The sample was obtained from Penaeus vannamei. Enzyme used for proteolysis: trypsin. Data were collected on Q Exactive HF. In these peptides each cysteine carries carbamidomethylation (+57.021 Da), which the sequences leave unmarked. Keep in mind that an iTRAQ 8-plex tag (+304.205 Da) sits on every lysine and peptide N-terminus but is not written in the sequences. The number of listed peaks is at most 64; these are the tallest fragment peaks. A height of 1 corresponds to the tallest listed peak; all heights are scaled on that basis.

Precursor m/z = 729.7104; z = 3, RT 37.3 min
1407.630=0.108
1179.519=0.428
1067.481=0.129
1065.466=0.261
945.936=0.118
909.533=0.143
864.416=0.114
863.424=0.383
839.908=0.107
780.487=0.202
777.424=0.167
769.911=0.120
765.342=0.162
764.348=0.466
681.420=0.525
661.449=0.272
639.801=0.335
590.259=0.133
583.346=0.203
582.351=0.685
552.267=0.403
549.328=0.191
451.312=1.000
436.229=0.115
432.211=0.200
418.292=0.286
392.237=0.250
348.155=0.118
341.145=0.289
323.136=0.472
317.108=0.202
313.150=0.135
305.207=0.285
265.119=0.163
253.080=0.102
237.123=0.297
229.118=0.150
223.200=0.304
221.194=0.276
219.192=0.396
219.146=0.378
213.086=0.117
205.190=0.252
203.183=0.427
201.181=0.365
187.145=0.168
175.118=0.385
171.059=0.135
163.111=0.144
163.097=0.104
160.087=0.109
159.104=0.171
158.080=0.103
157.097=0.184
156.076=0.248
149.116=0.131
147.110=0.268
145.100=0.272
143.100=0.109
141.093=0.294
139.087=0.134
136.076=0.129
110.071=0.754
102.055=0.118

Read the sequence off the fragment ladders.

The precursor ion (m/z 729.7104, charge 3+) has a neutral mass of 2186.109 Da.

Stepping through the y ions from the C-terminus, beginning from water plus a proton (19.018):
y1 451.312: +432.294 = K(+304.21)
y2 582.351: +131.039 = M
y3 681.420: +99.069 = V
y4 780.487: +99.067 = V
y5 909.533: +129.046 = E
MH+ minus the last y ion: 1277.58 = a gap, left open

We read the b series from the N-terminus, starting from a proton (1.007):
b1 392.237: +391.230 = S with the terminal +304.21
b2 552.267: +160.030 = C(+57.02)
b4 764.348: +212.081 = perhaps D + P (order unknown)
b5 863.424: +99.076 = V
b7 1065.466: +202.042 = perhaps D + S (order unknown)
b8 1179.519: +114.053 = N
b10 1407.630: +228.111 = perhaps D + L/I, or E + V, or M + P (order unknown)

From b 1179.519, y 909.533 and the neutral mass: 99.07 = V

These steps get as far as SC[212.081]V[202.042]NVEVVMK, leaving the gaps open.

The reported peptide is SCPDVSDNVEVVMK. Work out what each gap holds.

- PD: calculated 212.080, observed 212.081
- SD: calculated 202.059, observed 202.042
The whole peptide comes to 2186.117 Da, against 2186.109 measured.

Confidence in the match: high, 99%
Fragment assignments:
y1 451.31
y2 582.35
y3 681.42
b4 764.35
b8 1179.52
b2 552.27
b5 863.42
intact tag 305.21
b7 1065.47
b1 392.24
int. SDN 317.11
y4 780.49
y5 909.53
y11(2+) 769.91
immonium E 102.06
b10 1407.63